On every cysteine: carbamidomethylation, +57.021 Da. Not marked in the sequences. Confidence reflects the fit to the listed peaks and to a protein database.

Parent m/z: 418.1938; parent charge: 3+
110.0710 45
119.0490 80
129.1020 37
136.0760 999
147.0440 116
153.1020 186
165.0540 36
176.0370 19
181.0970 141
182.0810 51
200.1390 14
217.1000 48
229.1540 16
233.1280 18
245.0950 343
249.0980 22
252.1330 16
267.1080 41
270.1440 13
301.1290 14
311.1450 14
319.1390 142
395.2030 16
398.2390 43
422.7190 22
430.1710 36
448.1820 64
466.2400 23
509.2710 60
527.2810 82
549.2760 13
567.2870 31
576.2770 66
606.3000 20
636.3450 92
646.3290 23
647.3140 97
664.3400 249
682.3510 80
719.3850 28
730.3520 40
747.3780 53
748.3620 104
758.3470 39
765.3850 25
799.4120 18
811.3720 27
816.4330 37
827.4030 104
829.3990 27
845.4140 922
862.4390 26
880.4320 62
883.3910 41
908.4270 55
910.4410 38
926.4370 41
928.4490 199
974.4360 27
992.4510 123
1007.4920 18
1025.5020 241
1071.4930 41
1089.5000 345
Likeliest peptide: YPM(ox)PTAKEHY (99%)
Molecular formula: C57H81N13O17S
Calculated monoisotopic mass: 1251.5594 Da
Error: +0.1 ppm
Explained intensity: 75%
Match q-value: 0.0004
Observed mass: 1251.560 Da
Explained peaks:
H immonium 110.0710
Y immonium 136.0760
y(1) 182.0810
int AK 200.1390
int PM(ox)-CO 217.1000
a(2) 233.1280
int PM(ox) 245.0950
int EH-H2O 249.0980
int PTA-H2O 252.1330
int EH 267.1080
int PTA 270.1440
y(2)-H2O 301.1290
y(2) 319.1390
int KEH 395.2030
int PTAK 398.2390
y(3)-H2O 430.1710
y(3) 448.1820
int AKEH 466.2400
int PTAKE 527.2810
y(4) 576.2770
y(5) 647.3140
int PTAKEH 664.3400
y(6)-H2O 730.3520
y(6) 748.3620
y(7)-H2O 827.4030
y(7) 845.4140
y(8)-CH4SO 928.4490
y(8)-H2O 974.4360
y(8) 992.4510
b(9)-CH4SO 1007.4920
y(9)-CH4SO 1025.5020
b(9) 1071.4930
y(9) 1089.5000

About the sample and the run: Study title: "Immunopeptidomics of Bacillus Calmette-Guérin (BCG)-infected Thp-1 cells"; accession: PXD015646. Recorded for this sample: organism: Homo sapiens infected with Mycobacterium bovis BCG; strain: THP-1; material: macrophage-like cells (PMA-differentiated); treatment: infection with BCG-GFP; extract: HLA class I-bound peptides (W6/32 immunoprecipitation); fraction: pooled odd HPLC fractions. The peptides were not produced by a protease digestion step. These spectra were measured on Orbitrap Fusion Lumos.